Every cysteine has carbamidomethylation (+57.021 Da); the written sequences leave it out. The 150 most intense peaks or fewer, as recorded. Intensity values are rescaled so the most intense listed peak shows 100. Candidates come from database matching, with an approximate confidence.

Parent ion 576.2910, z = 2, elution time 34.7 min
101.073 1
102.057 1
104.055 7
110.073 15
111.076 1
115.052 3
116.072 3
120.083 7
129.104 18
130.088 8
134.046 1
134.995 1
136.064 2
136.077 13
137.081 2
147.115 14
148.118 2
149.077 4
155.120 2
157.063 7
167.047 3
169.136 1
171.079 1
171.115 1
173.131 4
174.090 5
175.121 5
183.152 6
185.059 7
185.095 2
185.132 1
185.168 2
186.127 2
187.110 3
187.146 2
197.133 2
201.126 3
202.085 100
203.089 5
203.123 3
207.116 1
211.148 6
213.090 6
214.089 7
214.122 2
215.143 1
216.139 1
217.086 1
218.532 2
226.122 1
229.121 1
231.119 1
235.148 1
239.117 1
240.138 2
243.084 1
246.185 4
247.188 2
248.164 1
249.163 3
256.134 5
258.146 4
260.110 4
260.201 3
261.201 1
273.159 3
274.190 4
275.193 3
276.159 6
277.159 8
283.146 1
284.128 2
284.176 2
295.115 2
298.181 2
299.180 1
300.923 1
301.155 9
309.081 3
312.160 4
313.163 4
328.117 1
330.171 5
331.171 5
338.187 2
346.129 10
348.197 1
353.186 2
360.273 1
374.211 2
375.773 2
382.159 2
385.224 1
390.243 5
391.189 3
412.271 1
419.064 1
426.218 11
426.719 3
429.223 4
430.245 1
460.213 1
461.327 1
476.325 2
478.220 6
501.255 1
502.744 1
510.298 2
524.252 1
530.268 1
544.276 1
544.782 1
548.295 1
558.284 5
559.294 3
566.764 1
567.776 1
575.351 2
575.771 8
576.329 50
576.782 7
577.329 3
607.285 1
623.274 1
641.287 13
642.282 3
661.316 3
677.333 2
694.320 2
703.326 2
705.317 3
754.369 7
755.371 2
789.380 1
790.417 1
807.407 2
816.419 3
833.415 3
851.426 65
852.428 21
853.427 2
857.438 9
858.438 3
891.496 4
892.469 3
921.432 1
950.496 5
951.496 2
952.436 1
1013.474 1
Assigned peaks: 102.06 is imm(E), 129.10 is y1-H2O, 130.09 is y1-NH3, 136.08 is imm(Y), 137.08 is imm(Y) iso1, 147.12 is y1, 148.12 is y1 iso1, 169.14 is int(VP-CO), 174.09 is a2, 183.15 is int(PL-CO), 185.06 is b2-NH3, 186.13 is int(NV-CO), 197.13 is int(VP), 202.09 is b2, 203.09 is b2 iso1, 211.15 is int(PL), 214.12 is int(NV), 249.16 is int(LY-CO), 258.15 is y2-H2O, 273.16 is a3, 276.16 is y2, 277.16 is int(LY), 283.15 is b3-H2O, 284.13 is b3-NH3, 301.16 is b3, 374.21 is int(PLY), 391.19 is y3, 426.22 is y7(2+), 426.72 is y7(2+) iso1, 460.21 is y4-H2O, 478.22 is y4, 567.78 is p-NH3(2+), 623.27 is y5-H2O, 641.29 is y5, 705.32 is int(PLYSDE), 754.37 is y6, 755.37 is y6 iso1, 833.42 is y7-H2O, 851.43 is y7, 852.43 is y7 iso1, 853.43 is y7 iso2, 950.50 is y8, 951.50 is y8 iso1
Plausible peptides:
1. SNVPLYSDEK, probability 99%
Formula: C50H78N12O19; Monoisotopic mass: 1150.5506 Da; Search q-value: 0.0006; Neutral mass: 1150.567 Da

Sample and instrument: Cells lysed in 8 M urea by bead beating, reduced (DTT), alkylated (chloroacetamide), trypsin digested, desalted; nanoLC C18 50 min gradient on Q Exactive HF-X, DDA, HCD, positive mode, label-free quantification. Conditions of this sample: material: bacterial cells; medium: meat simulation medium; time: exponential growth phase. enzyme=trypsin. Acquisition: HCD on Q Exactive HF-X.